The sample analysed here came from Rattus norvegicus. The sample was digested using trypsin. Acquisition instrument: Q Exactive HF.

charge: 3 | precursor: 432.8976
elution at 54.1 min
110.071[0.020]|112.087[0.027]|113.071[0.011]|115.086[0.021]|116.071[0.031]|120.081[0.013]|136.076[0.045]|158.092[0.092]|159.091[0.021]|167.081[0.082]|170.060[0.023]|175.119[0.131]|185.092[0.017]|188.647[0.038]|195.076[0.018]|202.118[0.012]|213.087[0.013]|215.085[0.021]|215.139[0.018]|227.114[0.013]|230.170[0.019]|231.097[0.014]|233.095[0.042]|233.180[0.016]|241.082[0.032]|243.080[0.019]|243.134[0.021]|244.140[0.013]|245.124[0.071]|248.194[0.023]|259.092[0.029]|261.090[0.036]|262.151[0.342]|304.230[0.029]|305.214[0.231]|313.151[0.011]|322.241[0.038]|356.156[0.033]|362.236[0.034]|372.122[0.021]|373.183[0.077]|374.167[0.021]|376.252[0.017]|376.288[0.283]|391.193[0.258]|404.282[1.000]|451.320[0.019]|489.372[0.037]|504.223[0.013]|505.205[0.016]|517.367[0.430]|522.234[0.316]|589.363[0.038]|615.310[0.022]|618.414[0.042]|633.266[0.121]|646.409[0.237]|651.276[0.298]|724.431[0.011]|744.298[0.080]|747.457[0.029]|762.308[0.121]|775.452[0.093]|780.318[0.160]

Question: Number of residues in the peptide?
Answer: The peptide has 8 residues.

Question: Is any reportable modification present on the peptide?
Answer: Yes. Mods: a TMTpro tag on the N-terminus.

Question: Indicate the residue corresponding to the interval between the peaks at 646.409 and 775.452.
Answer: They sit 129.043 apart, and that matches glutamate (E) (residue mass 129.043).

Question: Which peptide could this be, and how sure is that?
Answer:
  [TMTpro]-VLEEMESR: confident, 99%

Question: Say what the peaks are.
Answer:
| m/z | ion |
|---|---|
| 175.12 | y1 |
| 262.15 | y2 |
| 391.19 | y3 |
| 522.23 | y4 |
| 651.28 | y5 |
| 780.32 | y6 |
| 404.28 | b1 |
| 517.37 | b2 |
| 646.41 | b3 |
| 775.45 | b4 |
| 158.09 | y1-NH3 |
| 244.14 | y2-H2O |
| 245.12 | y2-NH3 |
| 373.18 | y3-H2O |
| 374.17 | y3-NH3 |
| 504.22 | y4-H2O |
| 505.21 | y4-NH3 |
| 633.27 | y5-H2O |
| 762.31 | y6-H2O |
| 376.29 | a1 |
| 489.37 | a2 |
| 618.41 | a3 |
| 747.46 | a4 |
| 215.14 | internal LE-CO |
| 231.10 | internal EE-CO |
| 233.10 | internal EM-CO |
| 241.08 | internal EE-H2O |
| 243.08 | internal EM-H2O |
| 243.13 | internal LE |
| 259.09 | internal EE |
| 261.09 | internal EM |
| 112.09 | imm(R-NH3) |
| 305.21 | cleaved tag |